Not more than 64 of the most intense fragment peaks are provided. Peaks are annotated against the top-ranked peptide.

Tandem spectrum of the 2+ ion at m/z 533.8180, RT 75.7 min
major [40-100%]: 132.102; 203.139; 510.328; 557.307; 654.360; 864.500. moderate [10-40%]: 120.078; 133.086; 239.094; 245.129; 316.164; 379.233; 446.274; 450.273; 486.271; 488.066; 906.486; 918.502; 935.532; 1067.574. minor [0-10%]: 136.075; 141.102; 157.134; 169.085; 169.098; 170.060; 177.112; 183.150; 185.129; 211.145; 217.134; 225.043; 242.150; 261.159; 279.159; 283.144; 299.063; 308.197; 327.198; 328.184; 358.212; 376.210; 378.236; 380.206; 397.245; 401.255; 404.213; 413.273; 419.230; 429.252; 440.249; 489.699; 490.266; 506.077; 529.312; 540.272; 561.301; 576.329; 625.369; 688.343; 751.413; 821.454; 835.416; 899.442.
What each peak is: 120.078 imm. F, 132.102 y1, 141.102 a2, 169.098 b2, 183.150 PL-CO internal, 185.129 y2-H2O, 203.139 y2, 211.145 PL internal, 217.134 PF-CO internal, 242.150 LQ internal, 245.129 PF internal, 261.159 FL internal, 308.197 PPL internal, 316.164 b3, 358.212 PFL internal, 379.233 PPLA internal, 401.255 a4, 413.273 y4, 429.252 b4, 486.271 PFLQ internal, 510.328 y5, 529.312 a5, 557.307 b5, 654.360 b6, 751.413 b7, 864.500 b8, 918.502 b9-NH3, 935.532 b9
Possible peptides: {"APFLQPPLAL": "99%"}
PTMs: none
Formula: C53H83N11O12
Precursor mass error: -0.8 ppm
Intensity explained: 71%
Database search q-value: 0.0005
Protein: Programmed cell death protein 7 (PDCD7, Q8N8D1)
Protein's organism: Homo sapiens
Precursor neutral mass: 1065.621 Da
Order not shown by the fragments: A1-P2

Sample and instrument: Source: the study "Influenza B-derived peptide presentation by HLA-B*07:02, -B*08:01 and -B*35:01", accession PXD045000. The sample is from Homo sapiens. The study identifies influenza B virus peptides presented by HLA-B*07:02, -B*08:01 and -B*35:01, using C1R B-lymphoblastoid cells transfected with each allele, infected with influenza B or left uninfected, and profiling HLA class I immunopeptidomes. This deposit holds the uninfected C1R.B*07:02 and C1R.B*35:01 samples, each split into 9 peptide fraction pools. Conditions of this sample: strain: C1R.B*07:02; material: B-lymphoblastoid cells; genotype: transfected with HLA-B*07:02; treatment: uninfected; extract: HLA class I peptides immunopurified with W6/32 antibody; fraction: pool 7. Digestion protocol: none (no protease). Mass spectrometer used: Q Exactive.